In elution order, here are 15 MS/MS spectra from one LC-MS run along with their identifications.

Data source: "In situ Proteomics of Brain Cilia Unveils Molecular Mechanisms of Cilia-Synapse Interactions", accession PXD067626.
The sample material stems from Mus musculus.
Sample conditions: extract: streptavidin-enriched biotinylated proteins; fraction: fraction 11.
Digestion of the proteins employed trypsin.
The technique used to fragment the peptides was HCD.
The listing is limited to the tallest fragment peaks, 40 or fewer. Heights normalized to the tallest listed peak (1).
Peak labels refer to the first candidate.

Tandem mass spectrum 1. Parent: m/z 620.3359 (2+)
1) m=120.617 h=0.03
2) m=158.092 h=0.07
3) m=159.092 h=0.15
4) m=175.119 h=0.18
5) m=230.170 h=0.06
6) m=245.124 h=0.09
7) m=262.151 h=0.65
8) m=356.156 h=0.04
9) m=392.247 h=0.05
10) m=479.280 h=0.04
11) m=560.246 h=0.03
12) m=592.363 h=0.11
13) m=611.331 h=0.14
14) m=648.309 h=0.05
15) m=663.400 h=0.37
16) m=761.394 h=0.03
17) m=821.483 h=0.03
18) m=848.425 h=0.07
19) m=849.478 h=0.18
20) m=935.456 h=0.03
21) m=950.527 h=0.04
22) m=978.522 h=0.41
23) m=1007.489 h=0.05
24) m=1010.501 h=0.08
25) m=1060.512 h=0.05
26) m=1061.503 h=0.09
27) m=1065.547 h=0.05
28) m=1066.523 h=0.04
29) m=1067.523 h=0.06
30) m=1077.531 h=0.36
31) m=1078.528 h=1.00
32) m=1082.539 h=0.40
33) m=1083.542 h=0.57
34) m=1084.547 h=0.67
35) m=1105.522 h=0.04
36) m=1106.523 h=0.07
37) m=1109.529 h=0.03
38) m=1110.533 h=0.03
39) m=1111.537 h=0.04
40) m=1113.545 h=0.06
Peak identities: 175.119: y1 +R | 262.151: y2 +S | 648.309: y5 +AWE | 761.394: y6 +L | 848.425: y7 +S | 392.247: b1 +[TMTpro]-S | 479.280: b2 +S | 592.363: b3 +L | 663.400: b4 +A | 849.478: b5 +W | 978.522: b6 +E | 1065.547: b7 +S | 158.092: y1-NH3 | 245.124: y2-NH3 | 560.246: y4-NH3 | 821.483: a5 | 950.527: a6 | 611.331: parent-H2O^2 | 159.092: W immonium
Peptide call: [TMTpro]-SSLAWESR
Est. probability: 0.99
Bonds covered: 7 of 7
Organism: Mus musculus
Measured neutral mass: 1238.657 Da

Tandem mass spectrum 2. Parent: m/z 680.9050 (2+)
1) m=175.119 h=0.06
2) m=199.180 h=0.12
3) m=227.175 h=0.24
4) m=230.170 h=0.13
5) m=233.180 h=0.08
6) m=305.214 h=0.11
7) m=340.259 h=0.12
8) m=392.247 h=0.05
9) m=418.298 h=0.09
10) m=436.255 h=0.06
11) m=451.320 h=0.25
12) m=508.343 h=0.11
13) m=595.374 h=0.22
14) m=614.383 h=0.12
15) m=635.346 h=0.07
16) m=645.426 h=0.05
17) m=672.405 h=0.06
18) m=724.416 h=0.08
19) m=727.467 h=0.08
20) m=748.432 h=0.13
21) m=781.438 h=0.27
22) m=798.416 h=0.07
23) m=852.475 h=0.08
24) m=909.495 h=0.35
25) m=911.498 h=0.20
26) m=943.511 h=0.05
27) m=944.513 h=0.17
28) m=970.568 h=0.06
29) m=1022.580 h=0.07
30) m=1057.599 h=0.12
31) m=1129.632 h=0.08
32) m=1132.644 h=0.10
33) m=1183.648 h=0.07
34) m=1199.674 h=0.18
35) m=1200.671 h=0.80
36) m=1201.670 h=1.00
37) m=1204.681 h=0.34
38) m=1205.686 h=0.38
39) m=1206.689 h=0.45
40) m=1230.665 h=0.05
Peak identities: 175.119: y1 +R | 943.511: y8 | 418.298: b1 +[TMTpro]-I | 645.426: b4 +GVA | 672.405: parent-NH3^2 | 305.214: intact tag
Peptide call: [TMTpro]-IGVAVQQWR
Est. probability: 0.90
Bonds covered: 3 of 8
Organism: Mus musculus
Measured neutral mass: 1359.795 Da

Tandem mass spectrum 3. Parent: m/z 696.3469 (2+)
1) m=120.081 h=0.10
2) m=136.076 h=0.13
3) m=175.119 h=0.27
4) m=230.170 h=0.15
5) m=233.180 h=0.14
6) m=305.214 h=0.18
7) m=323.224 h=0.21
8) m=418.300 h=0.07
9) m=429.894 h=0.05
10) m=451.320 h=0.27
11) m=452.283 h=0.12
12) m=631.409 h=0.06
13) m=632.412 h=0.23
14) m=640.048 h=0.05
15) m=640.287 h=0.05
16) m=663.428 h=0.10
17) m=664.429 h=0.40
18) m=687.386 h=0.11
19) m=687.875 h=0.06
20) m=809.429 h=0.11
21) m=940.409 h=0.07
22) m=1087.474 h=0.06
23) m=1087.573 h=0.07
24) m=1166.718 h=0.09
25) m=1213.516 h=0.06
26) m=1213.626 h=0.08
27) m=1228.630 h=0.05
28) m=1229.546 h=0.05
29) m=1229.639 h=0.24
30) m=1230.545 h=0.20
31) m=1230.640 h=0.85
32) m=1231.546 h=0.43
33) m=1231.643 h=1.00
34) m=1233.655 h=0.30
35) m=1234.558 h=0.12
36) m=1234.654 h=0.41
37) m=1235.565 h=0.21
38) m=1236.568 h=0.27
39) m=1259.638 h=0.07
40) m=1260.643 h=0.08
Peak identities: 175.119: y1 +R | 640.287: y5 | 940.409: y7 +WN | 452.283: b1 +[TMTpro]-F | 809.429: b4 +WNG | 120.081: F immonium | 136.076: Y immonium | 305.214: intact tag
Peptide call: [TMTpro]-FWNGMYNR
Est. probability: 0.90
Bonds covered: 4 of 7
Organism: Mus musculus
Measured neutral mass: 1390.679 Da

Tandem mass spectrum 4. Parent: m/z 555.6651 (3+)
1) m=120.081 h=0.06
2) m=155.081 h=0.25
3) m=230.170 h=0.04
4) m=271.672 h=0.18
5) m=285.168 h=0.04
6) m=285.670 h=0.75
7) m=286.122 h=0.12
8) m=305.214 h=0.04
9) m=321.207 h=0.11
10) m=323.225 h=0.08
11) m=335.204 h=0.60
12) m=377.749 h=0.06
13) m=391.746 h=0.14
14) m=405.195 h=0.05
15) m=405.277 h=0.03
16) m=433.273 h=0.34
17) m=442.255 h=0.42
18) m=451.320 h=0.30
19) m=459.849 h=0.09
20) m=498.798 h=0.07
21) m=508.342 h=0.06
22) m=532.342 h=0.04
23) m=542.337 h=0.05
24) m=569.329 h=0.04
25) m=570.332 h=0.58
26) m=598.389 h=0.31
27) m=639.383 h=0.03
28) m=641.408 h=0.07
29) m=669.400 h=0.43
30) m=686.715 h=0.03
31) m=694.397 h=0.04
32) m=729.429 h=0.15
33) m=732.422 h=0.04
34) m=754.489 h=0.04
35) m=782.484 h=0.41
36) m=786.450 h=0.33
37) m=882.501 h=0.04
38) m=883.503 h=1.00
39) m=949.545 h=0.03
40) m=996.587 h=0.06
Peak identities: 451.320: y1 +K[TMTpro] | 598.389: y2 +F | 729.429: y3 +M | 786.450: y4 +G | 883.503: y5 +P | 442.255: y5^2 | 996.587: y6 +I | 498.798: y6^2 | 433.273: b1 +[TMTpro]-Q | 570.332: b2 +H | 285.670: b2^2 | 669.400: b3 +V | 335.204: b3^2 | 782.484: b4 +I | 391.746: b4^2 | 405.277: a1 | 542.337: a2 | 641.408: a3 | 754.489: a4 | 155.081: internal-PG | 286.122: internal-PGM | 120.081: F immonium | 305.214: intact tag
Peptide call: [TMTpro]-QHVIPGMFK[TMTpro]
Est. probability: 0.99
Bonds covered: 8 of 8
Organism: Mus musculus
Measured neutral mass: 1663.973 Da

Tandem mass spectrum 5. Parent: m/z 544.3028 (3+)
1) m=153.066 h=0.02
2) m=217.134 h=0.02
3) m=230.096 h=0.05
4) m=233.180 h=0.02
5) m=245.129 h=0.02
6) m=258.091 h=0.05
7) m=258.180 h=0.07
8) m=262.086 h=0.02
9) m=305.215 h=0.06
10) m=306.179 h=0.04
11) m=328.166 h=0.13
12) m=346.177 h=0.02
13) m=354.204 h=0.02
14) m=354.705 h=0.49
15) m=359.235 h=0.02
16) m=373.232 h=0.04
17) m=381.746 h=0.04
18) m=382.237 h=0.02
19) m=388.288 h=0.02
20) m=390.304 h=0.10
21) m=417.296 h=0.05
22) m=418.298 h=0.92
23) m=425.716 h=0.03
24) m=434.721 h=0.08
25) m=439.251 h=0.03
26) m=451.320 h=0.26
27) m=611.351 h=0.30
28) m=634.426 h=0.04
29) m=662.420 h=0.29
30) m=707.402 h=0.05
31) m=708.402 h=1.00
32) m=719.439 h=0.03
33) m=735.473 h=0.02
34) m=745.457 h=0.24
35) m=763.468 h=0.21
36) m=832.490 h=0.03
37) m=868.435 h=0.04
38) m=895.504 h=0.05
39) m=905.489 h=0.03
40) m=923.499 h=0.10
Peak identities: 451.320: y1 +K[TMTpro] | 611.351: y2 +C[Carbamidomethyl] | 306.179: y2^2 | 708.402: y3 +P | 354.705: y3^2 | 868.435: y4 +C[Carbamidomethyl] | 434.721: y4^2 | 418.298: b1 +[TMTpro]-I | 662.420: b3 +PF | 763.468: b4 +T | 923.499: b5 +C[Carbamidomethyl] | 745.457: b4-H2O | 905.489: b5-H2O | 390.304: a1 | 634.426: a3 | 735.473: a4 | 895.504: a5 | 217.134: internal-PF-CO | 230.096: internal-C[Carbamidomethyl]P-CO | 245.129: internal-PF | 258.091: internal-C[Carbamidomethyl]P | 262.086: internal-TC[Carbamidomethyl] | 328.166: internal-PFT-H2O | 346.177: internal-PFT | 305.215: intact tag
Peptide call: [TMTpro]-IPFTC[Carbamidomethyl]PC[Carbamidomethyl]K[TMTpro]
Est. probability: 0.99
Bonds covered: 6 of 7
Organism: Mus musculus
Measured neutral mass: 1629.887 Da

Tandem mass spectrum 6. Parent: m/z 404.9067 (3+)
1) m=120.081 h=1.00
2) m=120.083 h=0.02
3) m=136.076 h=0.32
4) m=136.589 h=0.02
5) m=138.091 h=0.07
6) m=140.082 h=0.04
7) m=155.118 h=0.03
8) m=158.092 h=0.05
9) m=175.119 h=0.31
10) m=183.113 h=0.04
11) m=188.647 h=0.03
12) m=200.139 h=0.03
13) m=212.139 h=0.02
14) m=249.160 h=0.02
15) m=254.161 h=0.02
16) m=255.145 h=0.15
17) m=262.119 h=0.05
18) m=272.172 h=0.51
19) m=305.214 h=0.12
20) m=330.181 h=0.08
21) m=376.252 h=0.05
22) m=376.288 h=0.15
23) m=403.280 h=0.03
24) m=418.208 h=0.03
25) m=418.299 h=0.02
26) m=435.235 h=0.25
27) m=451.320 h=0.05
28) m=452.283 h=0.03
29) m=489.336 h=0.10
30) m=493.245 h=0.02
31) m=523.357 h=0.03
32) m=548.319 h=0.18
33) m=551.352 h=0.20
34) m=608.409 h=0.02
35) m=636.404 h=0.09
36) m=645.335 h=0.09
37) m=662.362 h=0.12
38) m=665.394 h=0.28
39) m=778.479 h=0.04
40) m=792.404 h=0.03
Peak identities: 175.119: y1 +R | 272.172: y2 +P | 136.589: y2^2 | 435.235: y3 +Y | 548.319: y4 +L | 662.362: y5 +N | 551.352: b2 +[TMTpro]-VF | 665.394: b3 +N | 778.479: b4 +L | 158.092: y1-NH3 | 254.161: y2-H2O | 255.145: y2-NH3 | 418.208: y3-NH3 | 645.335: y5-NH3 | 792.404: y6-NH3 | 376.288: a1 | 523.357: a2 | 262.119: internal-FN | 120.081: F immonium | 136.076: Y immonium | 305.214: intact tag
Peptide call: [TMTpro]-VFNLYPR
Est. probability: 0.98
Bonds covered: 5 of 6
Organism: Mus musculus
Measured neutral mass: 1211.698 Da

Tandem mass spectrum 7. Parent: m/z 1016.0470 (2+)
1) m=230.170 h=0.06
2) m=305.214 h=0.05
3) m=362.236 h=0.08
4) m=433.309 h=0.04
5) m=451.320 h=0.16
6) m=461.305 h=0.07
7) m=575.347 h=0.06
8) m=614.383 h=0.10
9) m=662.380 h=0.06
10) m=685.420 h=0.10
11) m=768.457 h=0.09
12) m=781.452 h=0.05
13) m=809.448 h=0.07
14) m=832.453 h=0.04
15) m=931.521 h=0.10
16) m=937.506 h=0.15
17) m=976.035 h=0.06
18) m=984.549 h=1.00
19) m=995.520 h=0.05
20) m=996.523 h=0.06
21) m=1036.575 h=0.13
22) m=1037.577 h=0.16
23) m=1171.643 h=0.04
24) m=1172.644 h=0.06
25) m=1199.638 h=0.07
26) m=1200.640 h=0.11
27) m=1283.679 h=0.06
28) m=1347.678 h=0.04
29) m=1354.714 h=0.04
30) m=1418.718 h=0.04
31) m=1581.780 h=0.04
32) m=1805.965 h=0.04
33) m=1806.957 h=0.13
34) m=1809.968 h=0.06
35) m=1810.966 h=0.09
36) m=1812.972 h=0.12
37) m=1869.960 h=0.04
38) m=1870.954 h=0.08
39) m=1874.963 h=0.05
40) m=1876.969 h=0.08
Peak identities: 451.320: y1 +K[TMTpro] | 614.383: y2 +Y | 685.420: y3 +A | 832.453: y4 +M[Oxidation] | 995.520: y5 +Y | 362.236: b1 +[TMTpro]-G | 461.305: b2 +V | 575.347: b3 +N | 662.380: b4 +S | 809.448: b5 +F | 937.506: b6 +Q | 1036.575: b7 +V | 1199.638: b8 +Y | 768.457: y4-CH4SO | 931.521: y5-CH4SO | 433.309: a2 | 781.452: a5 | 1171.643: a8 | 305.214: intact tag | 996.523: y5+i | 1037.577: b7+i | 1200.640: b8+i
Peptide call: [TMTpro]-GVNSFQVYM[Oxidation]AYK[TMTpro]
Est. probability: 0.99
Bonds covered: 11 of 11
Organism: Mus musculus
Measured neutral mass: 2030.079 Da

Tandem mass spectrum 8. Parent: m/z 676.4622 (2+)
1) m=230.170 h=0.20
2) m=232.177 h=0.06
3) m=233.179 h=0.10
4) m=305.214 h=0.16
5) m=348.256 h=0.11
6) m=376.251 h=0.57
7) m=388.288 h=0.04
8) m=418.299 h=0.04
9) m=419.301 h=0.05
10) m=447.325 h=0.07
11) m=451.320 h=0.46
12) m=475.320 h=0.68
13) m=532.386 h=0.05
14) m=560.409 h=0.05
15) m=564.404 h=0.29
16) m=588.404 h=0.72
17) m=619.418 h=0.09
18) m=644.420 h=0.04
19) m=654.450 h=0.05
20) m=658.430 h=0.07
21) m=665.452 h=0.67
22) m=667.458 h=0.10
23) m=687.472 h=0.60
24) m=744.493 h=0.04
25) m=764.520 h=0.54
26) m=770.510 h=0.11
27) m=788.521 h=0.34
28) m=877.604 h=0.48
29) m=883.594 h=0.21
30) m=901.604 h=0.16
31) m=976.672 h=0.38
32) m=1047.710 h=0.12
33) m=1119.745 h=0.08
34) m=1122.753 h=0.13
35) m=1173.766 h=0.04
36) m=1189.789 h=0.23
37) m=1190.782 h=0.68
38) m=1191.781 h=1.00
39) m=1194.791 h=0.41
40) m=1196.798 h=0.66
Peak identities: 451.320: y1 +K[TMTpro] | 564.404: y2 +L | 665.452: y3 +T | 764.520: y4 +V | 877.604: y5 +I | 976.672: y6 +V | 376.251: b1 +[TMTpro]-A | 475.320: b2 +V | 588.404: b3 +I | 687.472: b4 +V | 788.521: b5 +T | 901.604: b6 +L | 770.510: b5-H2O | 883.594: b6-H2O | 348.256: a1 | 447.325: a2 | 560.409: a3 | 667.458: parent-H2O^2 | 305.214: intact tag
Peptide call: [TMTpro]-AVIVTLK[TMTpro]
Est. probability: 0.85
Alternative assignments: [TMTpro]-AVLVTLK[TMTpro] (0.15)
Bonds covered: 6 of 6
Measured neutral mass: 1350.910 Da

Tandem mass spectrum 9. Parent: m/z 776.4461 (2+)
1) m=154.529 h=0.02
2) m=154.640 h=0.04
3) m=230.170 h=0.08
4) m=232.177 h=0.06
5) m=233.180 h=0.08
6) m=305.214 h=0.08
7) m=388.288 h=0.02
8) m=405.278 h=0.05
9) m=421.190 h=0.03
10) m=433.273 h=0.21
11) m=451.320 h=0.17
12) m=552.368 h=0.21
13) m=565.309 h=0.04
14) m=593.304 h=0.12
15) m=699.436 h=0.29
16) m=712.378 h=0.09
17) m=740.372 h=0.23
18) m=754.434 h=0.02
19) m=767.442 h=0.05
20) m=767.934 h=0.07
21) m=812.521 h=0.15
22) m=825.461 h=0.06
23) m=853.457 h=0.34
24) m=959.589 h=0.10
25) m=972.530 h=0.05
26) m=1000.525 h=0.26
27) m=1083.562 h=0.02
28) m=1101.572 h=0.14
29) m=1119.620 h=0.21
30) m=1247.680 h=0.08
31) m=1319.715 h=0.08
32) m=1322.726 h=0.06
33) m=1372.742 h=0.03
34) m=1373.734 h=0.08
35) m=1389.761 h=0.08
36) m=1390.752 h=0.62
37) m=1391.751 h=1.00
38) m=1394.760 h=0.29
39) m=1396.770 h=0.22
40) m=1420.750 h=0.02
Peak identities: 451.320: y1 +K[TMTpro] | 552.368: y2 +T | 699.436: y3 +F | 812.521: y4 +L | 959.589: y5 +F | 1119.620: y6 +C[Carbamidomethyl] | 433.273: b1 +[TMTpro]-Q | 593.304: b2 +C[Carbamidomethyl] | 740.372: b3 +F | 853.457: b4 +L | 1000.525: b5 +F | 1101.572: b6 +T | 1083.562: b6-H2O | 405.278: a1 | 565.309: a2 | 712.378: a3 | 825.461: a4 | 972.530: a5 | 767.442: parent-H2O^2 | 767.934: parent-NH3^2 | 421.190: internal-C[Carbamidomethyl]FL | 305.214: intact tag
Peptide call: [TMTpro]-QC[Carbamidomethyl]FLFTK[TMTpro]
Est. probability: 0.99
Bonds covered: 6 of 6
Organism: Mus musculus
Measured neutral mass: 1550.878 Da

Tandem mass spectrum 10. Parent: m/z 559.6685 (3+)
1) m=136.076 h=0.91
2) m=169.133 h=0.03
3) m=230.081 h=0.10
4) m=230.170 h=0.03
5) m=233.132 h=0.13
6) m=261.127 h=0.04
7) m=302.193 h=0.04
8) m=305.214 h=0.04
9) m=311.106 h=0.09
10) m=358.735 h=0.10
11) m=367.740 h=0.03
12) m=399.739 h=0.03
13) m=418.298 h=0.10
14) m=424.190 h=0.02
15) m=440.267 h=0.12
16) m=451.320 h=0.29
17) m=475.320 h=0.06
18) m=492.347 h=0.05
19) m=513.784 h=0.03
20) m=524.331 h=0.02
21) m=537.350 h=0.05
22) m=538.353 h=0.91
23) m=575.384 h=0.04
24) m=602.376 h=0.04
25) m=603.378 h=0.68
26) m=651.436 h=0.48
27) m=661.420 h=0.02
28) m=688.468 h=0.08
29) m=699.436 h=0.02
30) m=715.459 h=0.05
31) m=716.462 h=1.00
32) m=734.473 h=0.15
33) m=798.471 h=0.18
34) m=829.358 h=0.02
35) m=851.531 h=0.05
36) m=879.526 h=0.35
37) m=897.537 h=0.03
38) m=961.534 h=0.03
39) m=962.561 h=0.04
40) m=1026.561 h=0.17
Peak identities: 451.320: y1 +K[TMTpro] | 538.353: y2 +S | 651.436: y3 +I | 798.471: y4 +M[Oxidation] | 399.739: y4^2 | 961.534: y5 +Y | 418.298: b1 +[TMTpro]-I | 475.320: b2 +G | 603.378: b3 +Q | 716.462: b4 +L | 879.526: b5 +Y | 1026.561: b6 +M[Oxidation] | 734.473: y4-CH4SO | 367.740: y4-CH4SO^2 | 897.537: y5-CH4SO | 699.436: b4-NH3 | 962.561: b6-CH4SO | 575.384: a3 | 688.468: a4 | 851.531: a5 | 233.132: internal-M[Oxidation]I-CO | 261.127: internal-M[Oxidation]I | 311.106: internal-YM[Oxidation] | 424.190: internal-LYM[Oxidation] | 136.076: Y immonium | 305.214: intact tag
Peptide call: [TMTpro]-IGQLYM[Oxidation]ISK[TMTpro]
Est. probability: 0.99
Bonds covered: 8 of 8
Organism: Mus musculus
Measured neutral mass: 1675.984 Da

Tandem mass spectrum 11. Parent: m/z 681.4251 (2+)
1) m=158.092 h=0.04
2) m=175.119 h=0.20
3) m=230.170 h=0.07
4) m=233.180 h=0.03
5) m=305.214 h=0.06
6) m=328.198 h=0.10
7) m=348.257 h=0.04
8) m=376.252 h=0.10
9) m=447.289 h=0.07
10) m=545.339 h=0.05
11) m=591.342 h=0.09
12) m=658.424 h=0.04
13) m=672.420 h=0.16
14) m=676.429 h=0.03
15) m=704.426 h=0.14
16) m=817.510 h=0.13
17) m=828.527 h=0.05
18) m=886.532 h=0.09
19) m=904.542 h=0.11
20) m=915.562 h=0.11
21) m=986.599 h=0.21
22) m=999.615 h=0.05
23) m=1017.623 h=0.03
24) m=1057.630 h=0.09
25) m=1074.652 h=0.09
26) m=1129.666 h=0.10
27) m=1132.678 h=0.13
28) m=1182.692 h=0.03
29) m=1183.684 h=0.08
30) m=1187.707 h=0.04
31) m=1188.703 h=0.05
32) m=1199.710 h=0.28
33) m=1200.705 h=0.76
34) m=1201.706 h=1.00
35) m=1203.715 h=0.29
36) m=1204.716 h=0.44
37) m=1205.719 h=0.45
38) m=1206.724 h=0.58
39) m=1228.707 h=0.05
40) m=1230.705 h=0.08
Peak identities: 175.119: y1 +R | 545.339: y5 | 658.424: y6 +L | 828.527: y8 +GL | 915.562: y9 +S | 986.599: y10 +A | 376.252: b1 +[TMTpro]-A | 447.289: b2 +A | 591.342: b4 +SG | 704.426: b5 +L | 817.510: b6 +L | 904.542: b7 +S | 1017.623: b8 +I | 1074.652: b9 +G | 158.092: y1-NH3 | 328.198: y3-NH3 | 886.532: b7-H2O | 999.615: b8-H2O | 348.257: a1 | 676.429: a5 | 672.420: parent-H2O^2 | 305.214: intact tag
Peptide call: [TMTpro]-AASGLLSIGLR
Est. probability: 0.99
Bonds covered: 10 of 10
Organism: Mus musculus
Measured neutral mass: 1360.836 Da

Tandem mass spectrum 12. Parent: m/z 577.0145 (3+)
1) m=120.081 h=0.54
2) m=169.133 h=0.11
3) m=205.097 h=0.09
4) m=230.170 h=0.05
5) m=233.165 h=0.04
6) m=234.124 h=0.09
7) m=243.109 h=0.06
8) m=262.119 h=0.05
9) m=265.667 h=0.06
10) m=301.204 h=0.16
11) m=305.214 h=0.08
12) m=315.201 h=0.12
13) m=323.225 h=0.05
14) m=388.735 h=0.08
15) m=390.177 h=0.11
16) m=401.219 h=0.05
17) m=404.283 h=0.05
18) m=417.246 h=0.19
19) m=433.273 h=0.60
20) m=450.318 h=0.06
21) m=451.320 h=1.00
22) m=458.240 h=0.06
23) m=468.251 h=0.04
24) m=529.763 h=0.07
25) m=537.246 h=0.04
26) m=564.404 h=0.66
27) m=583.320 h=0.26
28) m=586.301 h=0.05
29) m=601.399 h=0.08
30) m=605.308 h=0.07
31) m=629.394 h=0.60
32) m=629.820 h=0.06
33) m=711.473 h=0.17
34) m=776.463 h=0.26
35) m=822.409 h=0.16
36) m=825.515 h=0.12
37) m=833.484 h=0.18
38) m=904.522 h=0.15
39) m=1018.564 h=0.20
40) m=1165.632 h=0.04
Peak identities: 451.320: y1 +K[TMTpro] | 564.404: y2 +I | 711.473: y3 +F | 825.515: y4 +N | 433.273: b1 +[TMTpro]-Q | 629.394: b3 +PV | 776.463: b4 +F | 833.484: b5 +G | 904.522: b6 +A | 1018.564: b7 +N | 1165.632: b8 +F | 601.399: a3 | 205.097: internal-FG | 234.124: internal-NF-CO | 243.109: internal-GAN | 262.119: internal-NF | 390.177: internal-FGAN | 401.219: internal-PVFG | 586.301: internal-PVFGAN | 120.081: F immonium | 305.214: intact tag
Peptide call: [TMTpro]-QPVFGANFIK[TMTpro]
Est. probability: 0.99
Bonds covered: 8 of 9
Organism: Mus musculus
Measured neutral mass: 1728.022 Da

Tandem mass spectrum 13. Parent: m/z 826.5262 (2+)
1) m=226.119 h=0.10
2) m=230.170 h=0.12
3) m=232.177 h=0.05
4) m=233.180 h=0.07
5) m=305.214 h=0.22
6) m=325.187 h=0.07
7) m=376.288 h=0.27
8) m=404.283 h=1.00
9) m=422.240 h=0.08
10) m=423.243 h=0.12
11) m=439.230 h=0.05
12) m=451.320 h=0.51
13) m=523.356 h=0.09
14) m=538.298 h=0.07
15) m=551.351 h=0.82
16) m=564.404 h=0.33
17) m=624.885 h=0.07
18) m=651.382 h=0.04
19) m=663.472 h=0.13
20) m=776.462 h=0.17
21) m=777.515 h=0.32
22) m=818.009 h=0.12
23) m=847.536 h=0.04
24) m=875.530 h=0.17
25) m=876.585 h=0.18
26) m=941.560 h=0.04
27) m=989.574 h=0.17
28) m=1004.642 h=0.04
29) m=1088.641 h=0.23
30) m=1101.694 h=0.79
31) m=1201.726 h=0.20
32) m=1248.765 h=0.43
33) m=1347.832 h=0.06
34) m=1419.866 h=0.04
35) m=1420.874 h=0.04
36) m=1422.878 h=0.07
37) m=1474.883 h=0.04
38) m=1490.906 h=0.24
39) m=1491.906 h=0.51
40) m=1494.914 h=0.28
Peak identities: 451.320: y1 +K[TMTpro] | 564.404: y2 +I | 663.472: y3 +V | 777.515: y4 +N | 876.585: y5 +V | 1004.642: y6 +Q | 1101.694: y7 +P | 1248.765: y8 +F | 624.885: y8^2 | 404.283: b1 +[TMTpro]-V | 551.351: b2 +F | 776.462: b4 +PQ | 875.530: b5 +V | 989.574: b6 +N | 1088.641: b7 +V | 1201.726: b8 +I | 376.288: a1 | 523.356: a2 | 847.536: a5 | 818.009: parent-NH3^2 | 226.119: internal-PQ | 325.187: internal-PQV | 439.230: internal-PQVN | 538.298: internal-PQVNV | 651.382: internal-PQVNVI | 305.214: intact tag
Peptide call: [TMTpro]-VFPQVNVIK[TMTpro]
Est. probability: 0.99
Bonds covered: 8 of 8
Organism: Mus musculus
Measured neutral mass: 1651.038 Da

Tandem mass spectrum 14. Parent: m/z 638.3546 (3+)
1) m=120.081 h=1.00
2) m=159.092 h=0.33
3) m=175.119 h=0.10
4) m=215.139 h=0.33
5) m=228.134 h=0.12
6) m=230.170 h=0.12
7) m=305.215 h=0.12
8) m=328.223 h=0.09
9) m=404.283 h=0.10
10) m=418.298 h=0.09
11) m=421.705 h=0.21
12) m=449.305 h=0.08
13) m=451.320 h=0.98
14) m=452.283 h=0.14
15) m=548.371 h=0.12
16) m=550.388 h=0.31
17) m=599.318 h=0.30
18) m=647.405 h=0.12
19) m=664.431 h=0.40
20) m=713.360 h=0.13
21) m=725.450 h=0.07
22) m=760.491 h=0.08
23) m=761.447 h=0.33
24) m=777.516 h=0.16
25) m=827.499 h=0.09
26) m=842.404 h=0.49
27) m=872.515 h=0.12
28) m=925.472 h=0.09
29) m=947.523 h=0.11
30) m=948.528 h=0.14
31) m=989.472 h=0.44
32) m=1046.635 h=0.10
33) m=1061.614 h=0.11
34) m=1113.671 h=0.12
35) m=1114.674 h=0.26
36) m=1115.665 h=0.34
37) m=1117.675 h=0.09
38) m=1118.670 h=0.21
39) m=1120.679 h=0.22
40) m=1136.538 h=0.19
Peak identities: 451.320: y1 +K[TMTpro] | 550.388: y2 +V | 664.431: y3 +N | 777.516: y4 +L | 452.283: b1 +[TMTpro]-F | 599.318: b2 +M[Oxidation] | 713.360: b3 +N | 842.404: b4 +E | 989.472: b5 +F | 1136.538: b6 +F | 647.405: y3-NH3 | 760.491: y4-NH3 | 925.472: b5-CH4SO | 228.134: internal-LN | 120.081: F immonium | 305.215: intact tag
Peptide call: [TMTpro]-FM[Oxidation]NEFFLNVK[TMTpro]
Est. probability: 0.99
Bonds covered: 9 of 9
Organism: Mus musculus
Measured neutral mass: 1912.042 Da

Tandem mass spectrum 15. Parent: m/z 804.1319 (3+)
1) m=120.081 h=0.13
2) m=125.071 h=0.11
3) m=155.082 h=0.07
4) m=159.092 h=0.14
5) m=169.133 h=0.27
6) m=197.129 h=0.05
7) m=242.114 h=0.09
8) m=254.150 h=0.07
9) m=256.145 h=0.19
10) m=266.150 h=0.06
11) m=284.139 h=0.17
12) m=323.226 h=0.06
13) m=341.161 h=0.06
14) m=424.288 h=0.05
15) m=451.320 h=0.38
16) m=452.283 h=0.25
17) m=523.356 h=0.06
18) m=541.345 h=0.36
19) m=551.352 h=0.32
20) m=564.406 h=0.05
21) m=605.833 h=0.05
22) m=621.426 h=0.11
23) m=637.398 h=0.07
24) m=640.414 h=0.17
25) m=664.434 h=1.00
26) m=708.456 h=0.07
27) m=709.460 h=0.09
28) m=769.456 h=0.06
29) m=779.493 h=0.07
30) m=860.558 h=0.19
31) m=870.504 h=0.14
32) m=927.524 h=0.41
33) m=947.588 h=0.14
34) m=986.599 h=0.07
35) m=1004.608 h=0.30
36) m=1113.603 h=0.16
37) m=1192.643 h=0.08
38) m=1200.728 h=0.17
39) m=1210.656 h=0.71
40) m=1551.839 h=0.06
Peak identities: 541.345: y5 | 640.414: y6 +V | 769.456: y7 +E | 870.504: y8 +T | 927.524: y9 +G | 1113.603: y10 +W | 1210.656: y11 +P | 605.833: y11^2 | 452.283: b1 +[TMTpro]-F | 551.352: b2 +V | 664.434: b3 +L | 860.558: b5 +PV | 947.588: b6 +S | 1004.608: b7 +G | 1200.728: b9 +PV | 1192.643: y11-H2O | 986.599: b7-H2O | 424.288: a1 | 523.356: a2 | 155.082: internal-GP | 169.133: internal-PV-CO | 197.129: internal-PV | 242.114: internal-SGP | 254.150: internal-GPV | 256.145: internal-PW-CO | 284.139: internal-PW | 341.161: internal-PWG | 120.081: F immonium | 159.092: W immonium
Peptide call: [TMTpro]-FVLPVSGPVPWGTEVPGVIR
Est. probability: 0.99
Bonds covered: 13 of 19
Organism: Mus musculus
Measured neutral mass: 2409.374 Da